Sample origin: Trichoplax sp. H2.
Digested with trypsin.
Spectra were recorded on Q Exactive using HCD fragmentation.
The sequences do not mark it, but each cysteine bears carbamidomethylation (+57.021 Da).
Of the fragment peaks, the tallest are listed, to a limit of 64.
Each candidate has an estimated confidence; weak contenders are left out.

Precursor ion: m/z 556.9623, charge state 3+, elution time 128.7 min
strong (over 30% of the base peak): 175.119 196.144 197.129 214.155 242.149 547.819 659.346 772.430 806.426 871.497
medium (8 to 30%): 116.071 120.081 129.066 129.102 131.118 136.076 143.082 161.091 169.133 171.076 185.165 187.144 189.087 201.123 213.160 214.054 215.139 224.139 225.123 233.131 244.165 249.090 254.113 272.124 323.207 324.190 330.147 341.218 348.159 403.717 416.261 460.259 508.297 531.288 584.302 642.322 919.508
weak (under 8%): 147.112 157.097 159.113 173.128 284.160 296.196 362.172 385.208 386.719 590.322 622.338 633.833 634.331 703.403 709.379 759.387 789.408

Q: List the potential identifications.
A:
- TSTIVTM[+15.9949]LPSNPHVR [99%]

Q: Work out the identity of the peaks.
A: y7 = 806.426, y1 = 175.119, b3-H2O = 272.124, y4 = 508.297, a2 = 161.091, y8 = 919.508, y7 2+ = 403.717, b2 = 189.087, int VTM[+15.9949] = 348.159, y10 2+ = 584.302, b2-H2O = 171.076, y8 2+ = 460.259, int VTM[+15.9949]-H2O = 330.147, int TM[+15.9949]L = 362.172, b4-H2O = 385.208, y6 = 709.379, y5 = 622.338, y11 2+ M+1 = 634.331, y11 2+ = 633.833
Apparently also in the isolation window: QIVLQDQIR (2+), giving b2 = 242.149, b3 = 341.218, y3 = 416.261, y4 = 531.288, y5 = 659.346, y6 = 772.430, y7 = 871.497